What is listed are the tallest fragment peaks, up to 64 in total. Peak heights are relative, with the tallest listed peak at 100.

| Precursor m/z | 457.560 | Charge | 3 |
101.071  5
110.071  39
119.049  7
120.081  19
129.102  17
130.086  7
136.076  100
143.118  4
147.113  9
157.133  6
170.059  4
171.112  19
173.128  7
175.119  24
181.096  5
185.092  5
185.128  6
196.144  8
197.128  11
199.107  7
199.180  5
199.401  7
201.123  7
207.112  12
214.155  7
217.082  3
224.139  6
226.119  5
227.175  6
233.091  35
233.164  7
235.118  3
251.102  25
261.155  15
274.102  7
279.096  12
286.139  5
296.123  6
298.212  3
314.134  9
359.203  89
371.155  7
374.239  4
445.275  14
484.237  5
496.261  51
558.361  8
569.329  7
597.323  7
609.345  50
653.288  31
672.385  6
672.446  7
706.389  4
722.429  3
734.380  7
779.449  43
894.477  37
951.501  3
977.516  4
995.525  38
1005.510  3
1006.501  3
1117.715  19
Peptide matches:
1. YDPTDGLLHPSR (99%)
Modifications: none | Share of listed intensity explained: 65% | Bonds covered: 9 of 11 | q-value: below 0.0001 | From protein: UDP-N-acetylglucosamine--dolichyl-phosphate N-acetylglucosaminephosphotransferase (A0A3Q0KFU7) | Location: 335-346 | Species: Schistosoma mansoni | Observed mass: 1369.658 Da | Stretches of unproven order: Y1-D2, P10-S11
Ion assignments: 175.119 -> y(1) | 359.203 -> y(3) | 496.261 -> y(4) | 609.345 -> y(5) | 722.429 -> y(6) | 779.449 -> y(7) | 894.477 -> y(8) | 995.525 -> y(9) | 279.096 -> b(2) | 977.516 -> y(9)-H2O | 251.102 -> a(2) | 143.118 -> internal-GL-CO | 171.112 -> internal-GL | 181.096 -> internal-PT-H2O | 185.092 -> internal-PS | 199.107 -> internal-PT | 199.180 -> internal-LL-CO | 217.082 -> internal-TD | 227.175 -> internal-LL | 235.118 -> internal-HP | 274.102 -> internal-TDG | 286.139 -> internal-DGL | 296.123 -> internal-DPT-H2O | 314.134 -> internal-DPT | 371.155 -> internal-PTDG | 484.237 -> internal-PTDGL | 597.323 -> internal-PTDGLL | 110.071 -> H immonium | 136.076 -> Y immonium

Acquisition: Biological source: Schistosoma mansoni. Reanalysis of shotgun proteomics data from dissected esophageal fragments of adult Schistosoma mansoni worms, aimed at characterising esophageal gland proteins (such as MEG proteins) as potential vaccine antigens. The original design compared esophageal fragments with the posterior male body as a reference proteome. Sample conditions: material: esophageal fragment of adult worm; time: adult, 45 days after mouse infection. The protease used was trypsin. Instrument | Q Exactive HF.